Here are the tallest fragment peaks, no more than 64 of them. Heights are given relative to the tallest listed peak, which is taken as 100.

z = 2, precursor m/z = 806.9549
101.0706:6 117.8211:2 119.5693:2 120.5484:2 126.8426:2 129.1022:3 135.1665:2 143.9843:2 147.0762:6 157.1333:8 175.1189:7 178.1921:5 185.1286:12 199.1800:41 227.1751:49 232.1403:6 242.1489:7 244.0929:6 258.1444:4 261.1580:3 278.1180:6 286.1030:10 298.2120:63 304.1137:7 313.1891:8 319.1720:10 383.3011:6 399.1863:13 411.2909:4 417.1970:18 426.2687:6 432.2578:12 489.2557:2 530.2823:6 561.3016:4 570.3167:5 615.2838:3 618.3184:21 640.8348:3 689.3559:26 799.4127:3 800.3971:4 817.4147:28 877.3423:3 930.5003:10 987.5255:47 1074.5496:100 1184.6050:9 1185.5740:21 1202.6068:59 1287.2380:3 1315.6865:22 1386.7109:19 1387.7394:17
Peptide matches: {"IIALQSGLQAGELSGR": "99%"}
Elemental formula: C69H121N21O23 | Explained intensity: 80% | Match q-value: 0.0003 | Neutral mass: 1611.895 Da | Order not shown by the fragments: none
Labelled peaks:
101.0706 6 imm Q
117.8211 2 n/a
119.5693 2 n/a
120.5484 2 n/a
126.8426 2 n/a
129.1022 3 n/a
135.1665 2 n/a
143.9843 2 n/a
147.0762 6 n/a
157.1333 8 internal-IA-CO
175.1189 7 y1
178.1921 5 n/a
185.1286 12 internal-IA
199.1800 41 a2
227.1751 49 b2
232.1403 6 y2
242.1489 7 internal-LQ
244.0929 6 n/a
258.1444 4 internal-SGL
261.1580 3 n/a
278.1180 6 n/a
286.1030 10 n/a
298.2120 63 b3
304.1137 7 n/a
313.1891 8 internal-ALQ
319.1720 10 y3
383.3011 6 a4
399.1863 13 n/a
411.2909 4 b4
417.1970 18 n/a
426.2687 6 internal-IALQ
432.2578 12 y4
489.2557 2 n/a
530.2823 6 n/a
561.3016 4 y5
570.3167 5 n/a
615.2838 3 n/a
618.3184 21 y6
640.8348 3 n/a
689.3559 26 y7
799.4127 3 y8-H2O
800.3971 4 y8-NH3
817.4147 28 y8
877.3423 3 n/a
930.5003 10 y9
987.5255 47 y10
1074.5496 100 y11
1184.6050 9 y12-H2O
1185.5740 21 y12-NH3
1202.6068 59 y12
1287.2380 3 n/a
1315.6865 22 y13
1386.7109 19 n/a
1387.7394 17 n/a

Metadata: The enzyme used for digestion was trypsin. The experiment used Orbitrap Fusion Lumos as its mass spectrometer.